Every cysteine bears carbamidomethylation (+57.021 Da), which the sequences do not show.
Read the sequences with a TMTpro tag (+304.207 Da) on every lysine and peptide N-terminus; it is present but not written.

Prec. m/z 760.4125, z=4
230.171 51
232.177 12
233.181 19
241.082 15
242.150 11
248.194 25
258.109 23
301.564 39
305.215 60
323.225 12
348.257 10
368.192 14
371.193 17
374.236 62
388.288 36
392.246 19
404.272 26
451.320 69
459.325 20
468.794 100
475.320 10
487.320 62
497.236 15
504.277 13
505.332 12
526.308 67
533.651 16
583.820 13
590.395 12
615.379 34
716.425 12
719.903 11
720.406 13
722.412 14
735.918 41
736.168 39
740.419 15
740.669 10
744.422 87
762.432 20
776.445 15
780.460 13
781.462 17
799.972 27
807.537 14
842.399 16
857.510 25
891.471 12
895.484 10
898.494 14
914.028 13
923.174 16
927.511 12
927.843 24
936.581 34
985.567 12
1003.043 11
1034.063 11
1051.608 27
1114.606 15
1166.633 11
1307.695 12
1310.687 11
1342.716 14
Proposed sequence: S(ph)IQEIQELDKDDESLRK, 99%
Molecular formula: C109[13C]21H220N27[15N]6O46P
Theoretical neutral mass: 3037.6154 Da
Error: +1.8 ppm
Explained intensity: 60%
Backbone bonds with an ion: 8 of 16
Organism: Mus musculus
Measured neutral mass: 3037.621 Da
Order not fixed by the main ion series: S1-E4, I5-E7, L8-D9, S14-R16
Peak labels: 242.150: internal IQ | 258.109: internal QE | 305.215: intact tag | 371.193: internal IQE | 404.272: y4^2 | 451.320: y1 | 468.794: y5^2 | 487.320: b2-H3PO4 | 526.308: y6^2 | 533.651: y8^3 | 583.820: y7^2 | 590.395: y2-NH3 | 615.379: b3-H3PO4 | 735.918: precursor-H3PO4^4 | 736.168: precursor-H3PO4^4+i | 744.422: b4-H3PO4 | 776.445: internal LDKD | 799.972: y8^2 | 807.537: y4 | 842.399: b4 | 857.510: b5-H3PO4 | 914.028: y10^2 | 936.581: y5 | 985.567: b6-H3PO4 | 1003.043: b12-H3PO4^2 | 1034.063: y12-NH3^2 | 1051.608: y6 | 1114.606: b7-H3PO4 | 1166.633: y7 | 1342.716: b9-H3PO4

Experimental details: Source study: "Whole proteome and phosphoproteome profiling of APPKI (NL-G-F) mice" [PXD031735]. The material is from Mus musculus. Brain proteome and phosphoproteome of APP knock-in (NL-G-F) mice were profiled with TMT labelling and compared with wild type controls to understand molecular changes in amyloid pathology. Sample conditions: material: brain. Proteolysis was carried out with trypsin. The measurements used Q Exactive HF as the mass spectrometer and HCD for fragmentation.